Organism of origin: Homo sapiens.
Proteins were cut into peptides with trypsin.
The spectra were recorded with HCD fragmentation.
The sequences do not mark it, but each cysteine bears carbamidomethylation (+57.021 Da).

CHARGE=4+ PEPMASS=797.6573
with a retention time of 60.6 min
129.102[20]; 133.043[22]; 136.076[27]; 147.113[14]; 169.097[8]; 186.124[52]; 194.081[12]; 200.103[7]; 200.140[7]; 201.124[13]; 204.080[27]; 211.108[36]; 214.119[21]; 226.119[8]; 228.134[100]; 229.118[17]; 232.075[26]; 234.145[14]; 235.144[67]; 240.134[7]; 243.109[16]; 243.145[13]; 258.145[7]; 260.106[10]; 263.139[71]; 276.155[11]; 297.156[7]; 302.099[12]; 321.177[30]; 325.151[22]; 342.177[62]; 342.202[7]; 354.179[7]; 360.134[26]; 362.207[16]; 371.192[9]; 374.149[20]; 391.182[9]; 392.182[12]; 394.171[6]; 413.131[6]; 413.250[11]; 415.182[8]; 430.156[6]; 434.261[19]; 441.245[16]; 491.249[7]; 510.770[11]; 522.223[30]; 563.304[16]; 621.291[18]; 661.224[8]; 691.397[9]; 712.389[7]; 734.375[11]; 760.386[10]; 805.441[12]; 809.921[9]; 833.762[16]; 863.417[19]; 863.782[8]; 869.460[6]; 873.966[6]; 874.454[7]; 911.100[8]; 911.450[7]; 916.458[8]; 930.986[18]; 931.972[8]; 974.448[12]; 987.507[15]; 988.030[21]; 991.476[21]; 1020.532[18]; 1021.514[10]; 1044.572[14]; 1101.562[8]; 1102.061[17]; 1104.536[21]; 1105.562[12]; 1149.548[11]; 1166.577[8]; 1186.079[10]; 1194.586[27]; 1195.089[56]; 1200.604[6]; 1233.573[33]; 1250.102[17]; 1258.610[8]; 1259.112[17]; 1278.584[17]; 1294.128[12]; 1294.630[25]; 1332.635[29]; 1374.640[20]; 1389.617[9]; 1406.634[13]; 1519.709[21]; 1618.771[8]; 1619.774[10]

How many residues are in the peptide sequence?
28 amino acid residues.

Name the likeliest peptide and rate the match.
VQNVCAQGEDILNKVLQEESQNKEISSK
How sure: secure, 99%

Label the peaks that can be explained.
y1 147.113
y2 234.145
y3 321.177
y4 434.261
y5 563.304
y6 691.397
y7 805.441
y9 1020.532
y9^2+ 510.770
y13^2+ 760.386
y14^2+ 809.921
y15^2+ 873.966
y16^2+ 930.986
y24^3+ 916.458
b2 228.134
b3 342.177
b4 441.245
y1-18 129.102
b2-17 211.108
b3-17 325.151
a2 200.140
a4 413.250
int(GED) 302.099
int(DIL) 342.202
int(CAQ) 360.134
int(LQE) 371.192
int(NVC) 374.149
int(GEDI) 415.182
int(QGED) 430.156
immonium C(cam) 133.043

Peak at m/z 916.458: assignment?
The signal at m/z 916.458 corresponds to y24^3+, namely the last 24 residues (CAQGEDILNKVLQEESQNKEISSK), charge 3+.

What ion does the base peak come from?
You are looking at b2 at m/z 228.134, which corresponds to the first 2 residues (VQ), charge 1+.

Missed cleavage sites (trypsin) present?
2, C-terminal to K14 and K23.

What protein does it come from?
Spectrin alpha chain, erythrocytic 1 (SPTA1, P02549), residues 1875 to 1902.